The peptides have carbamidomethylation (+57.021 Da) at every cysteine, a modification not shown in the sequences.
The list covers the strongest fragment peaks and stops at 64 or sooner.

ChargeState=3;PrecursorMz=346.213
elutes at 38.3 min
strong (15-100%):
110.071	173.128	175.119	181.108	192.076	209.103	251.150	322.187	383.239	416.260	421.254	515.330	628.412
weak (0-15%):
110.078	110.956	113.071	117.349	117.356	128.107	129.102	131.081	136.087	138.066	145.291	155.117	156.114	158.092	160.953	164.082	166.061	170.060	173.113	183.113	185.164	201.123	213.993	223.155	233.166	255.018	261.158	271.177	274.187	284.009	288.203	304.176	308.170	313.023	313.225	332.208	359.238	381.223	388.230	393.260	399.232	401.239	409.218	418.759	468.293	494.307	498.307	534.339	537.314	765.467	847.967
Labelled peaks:
ion	m/z
H immonium	110.071
y1-NH3	158.092
a2	173.128
y1	175.119
internal-AH-CO	181.108
b2-H2O	183.113
b2	201.123
internal-AH	209.103
internal-HL-CO	223.155
internal-HL	251.150
y2-NH3	271.177
y2	288.203
internal-VAH	308.170
internal-AHL	322.187
y3	359.238
a4	381.223
y7(2+)	383.239
y4-NH3	399.232
b4	409.218
y4	416.260
y8(2+)	418.759
internal-VAHL	421.254
y9(2+)	468.293
y5-NH3	498.307
y5	515.330
y6	628.412
y7	765.467
Sequences that fit: {"TVAHLVGALR": "very high"}
Modifications: none; Elemental formula: C46H81N15O12; Monoisotopic mass: 1035.6189 Da; Intensity explained: 80%; Bond coverage: 9 of 9; Protein: FAS-associated death domain protein (FADD, Q13158); Protein positions: 157-166; Organism: Homo sapiens; Order not shown by the fragments: none

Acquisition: The sample was sourced from Homo sapiens. Fragmentation method: HCD.